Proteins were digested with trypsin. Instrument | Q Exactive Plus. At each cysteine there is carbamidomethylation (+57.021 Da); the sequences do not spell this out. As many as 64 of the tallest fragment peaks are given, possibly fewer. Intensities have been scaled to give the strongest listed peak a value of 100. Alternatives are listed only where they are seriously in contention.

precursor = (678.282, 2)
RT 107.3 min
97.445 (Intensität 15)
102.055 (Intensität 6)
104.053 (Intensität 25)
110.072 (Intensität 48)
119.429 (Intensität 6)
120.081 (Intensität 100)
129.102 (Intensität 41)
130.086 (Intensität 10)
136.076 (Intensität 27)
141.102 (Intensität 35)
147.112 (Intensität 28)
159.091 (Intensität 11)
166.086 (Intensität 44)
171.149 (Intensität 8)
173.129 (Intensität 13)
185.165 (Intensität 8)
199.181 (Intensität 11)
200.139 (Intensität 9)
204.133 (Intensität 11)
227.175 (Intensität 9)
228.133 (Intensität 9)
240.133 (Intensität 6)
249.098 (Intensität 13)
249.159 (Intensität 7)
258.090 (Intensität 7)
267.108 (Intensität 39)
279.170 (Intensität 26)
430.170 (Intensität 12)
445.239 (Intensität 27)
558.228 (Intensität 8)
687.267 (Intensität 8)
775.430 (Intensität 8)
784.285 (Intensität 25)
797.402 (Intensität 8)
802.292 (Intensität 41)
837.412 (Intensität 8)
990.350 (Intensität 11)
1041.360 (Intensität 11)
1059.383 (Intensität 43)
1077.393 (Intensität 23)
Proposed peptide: EHYQEDMGSLF (confidence 0.99)
Elemental formula: C59H82N14O21S; Calculated monoisotopic mass: 1354.5500 Da; Share of listed intensity explained: 62%; Precursor neutral mass: 1354.549 Da; Cleavage: one end was not made by the enzyme; Residues whose order the peaks leave open: E1-H2, M7-G8
Peak assignments: a1 102.055, Imm-M 104.053, Imm-H 110.072, Imm-F 120.081, Imm-Y 136.076, y1 166.086, b2-18 249.098, b2 267.108, y2 279.170, b3 430.170, b4 558.228, b5 687.267, b6-18 784.285, b6 802.292, b8 990.350, b9-18 1059.383, b9 1077.393